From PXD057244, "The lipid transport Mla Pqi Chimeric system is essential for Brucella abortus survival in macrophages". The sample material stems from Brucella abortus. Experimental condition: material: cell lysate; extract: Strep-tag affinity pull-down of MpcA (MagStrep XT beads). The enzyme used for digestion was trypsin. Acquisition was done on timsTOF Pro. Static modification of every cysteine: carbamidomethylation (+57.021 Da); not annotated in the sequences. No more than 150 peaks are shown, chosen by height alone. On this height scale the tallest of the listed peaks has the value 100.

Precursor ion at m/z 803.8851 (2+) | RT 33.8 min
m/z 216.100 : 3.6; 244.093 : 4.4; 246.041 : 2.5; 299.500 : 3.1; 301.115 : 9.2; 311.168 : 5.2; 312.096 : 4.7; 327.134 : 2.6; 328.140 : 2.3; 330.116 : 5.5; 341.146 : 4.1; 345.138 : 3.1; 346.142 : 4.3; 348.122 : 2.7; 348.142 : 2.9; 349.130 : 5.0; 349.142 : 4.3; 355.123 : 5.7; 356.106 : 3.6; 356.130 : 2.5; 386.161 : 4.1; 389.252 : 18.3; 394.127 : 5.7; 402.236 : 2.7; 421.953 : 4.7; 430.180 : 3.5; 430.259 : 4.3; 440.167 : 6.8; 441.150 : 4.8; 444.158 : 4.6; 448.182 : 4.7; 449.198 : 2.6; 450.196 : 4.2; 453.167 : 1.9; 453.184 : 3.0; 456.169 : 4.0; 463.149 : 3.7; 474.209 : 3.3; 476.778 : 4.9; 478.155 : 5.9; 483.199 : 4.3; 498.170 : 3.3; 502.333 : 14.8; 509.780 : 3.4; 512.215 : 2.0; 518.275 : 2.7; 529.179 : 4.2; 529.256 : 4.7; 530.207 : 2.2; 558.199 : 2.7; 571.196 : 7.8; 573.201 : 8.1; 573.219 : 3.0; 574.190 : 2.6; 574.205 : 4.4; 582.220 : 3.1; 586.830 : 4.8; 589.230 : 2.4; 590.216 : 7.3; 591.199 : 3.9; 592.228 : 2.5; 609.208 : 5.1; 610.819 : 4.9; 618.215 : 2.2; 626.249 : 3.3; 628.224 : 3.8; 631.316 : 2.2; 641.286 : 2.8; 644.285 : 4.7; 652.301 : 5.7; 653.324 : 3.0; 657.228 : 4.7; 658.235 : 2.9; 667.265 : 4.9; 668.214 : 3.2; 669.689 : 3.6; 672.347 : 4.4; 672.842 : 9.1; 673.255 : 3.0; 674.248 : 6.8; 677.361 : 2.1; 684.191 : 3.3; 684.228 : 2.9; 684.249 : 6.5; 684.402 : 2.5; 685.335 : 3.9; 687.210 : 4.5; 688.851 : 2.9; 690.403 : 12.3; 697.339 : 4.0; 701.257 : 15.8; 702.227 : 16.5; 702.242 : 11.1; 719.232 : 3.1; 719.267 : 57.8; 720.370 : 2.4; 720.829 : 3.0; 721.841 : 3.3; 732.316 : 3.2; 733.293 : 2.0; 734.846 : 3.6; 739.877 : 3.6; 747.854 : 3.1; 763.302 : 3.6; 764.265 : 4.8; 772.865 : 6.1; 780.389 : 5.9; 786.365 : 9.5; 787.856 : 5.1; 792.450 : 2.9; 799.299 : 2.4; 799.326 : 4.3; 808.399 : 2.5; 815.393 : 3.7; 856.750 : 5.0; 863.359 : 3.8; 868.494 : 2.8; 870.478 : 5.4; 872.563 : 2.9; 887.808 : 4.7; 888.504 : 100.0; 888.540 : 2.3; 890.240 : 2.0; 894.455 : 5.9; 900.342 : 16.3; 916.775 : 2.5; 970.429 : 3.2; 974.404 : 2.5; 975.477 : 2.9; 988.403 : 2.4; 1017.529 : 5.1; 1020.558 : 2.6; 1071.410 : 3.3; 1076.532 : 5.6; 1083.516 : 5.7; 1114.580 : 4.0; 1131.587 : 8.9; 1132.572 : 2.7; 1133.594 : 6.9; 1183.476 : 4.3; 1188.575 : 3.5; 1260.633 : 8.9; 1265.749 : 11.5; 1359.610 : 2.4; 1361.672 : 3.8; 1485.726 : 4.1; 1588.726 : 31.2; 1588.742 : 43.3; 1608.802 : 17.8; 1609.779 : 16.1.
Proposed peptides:
- MNTENEPTGMLTIR | 99%
PTMs: none; Molecular formula: C65H111N19O24S2; Cleavages seen: 9 of 13; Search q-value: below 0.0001; From protein: Long-chain acyl-CoA thioester hydrolase, hypothetical (BruAb1_1502, Q57C04); Taxon: Brucella abortus; Neutral mass: 1605.756 Da; Residues the ladder does not order: M1-N2, P7-T8, T12-R14
Matched peaks: 389.252 (y3); 502.333 (y4); 690.403 (y6); 888.504 (y8); 1017.529 (y9); 1131.587 (y10); 1260.633 (y11); 1361.672 (y12); 590.216 (b5); 719.267 (b6); 974.404 (b9); 870.478 (y8-H2O); 1114.580 (y10-NH3); 672.347 (y12-H2O^2); 672.842 (y12-NH3^2); 330.116 (b3-NH3); 573.201 (b5-NH3); 701.257 (b6-H2O); 702.242 (b6-NH3); 799.299 (b7-NH3); 900.342 (b8-NH3); 341.146 (NEP internal); 574.205 (b5-NH3 M+1)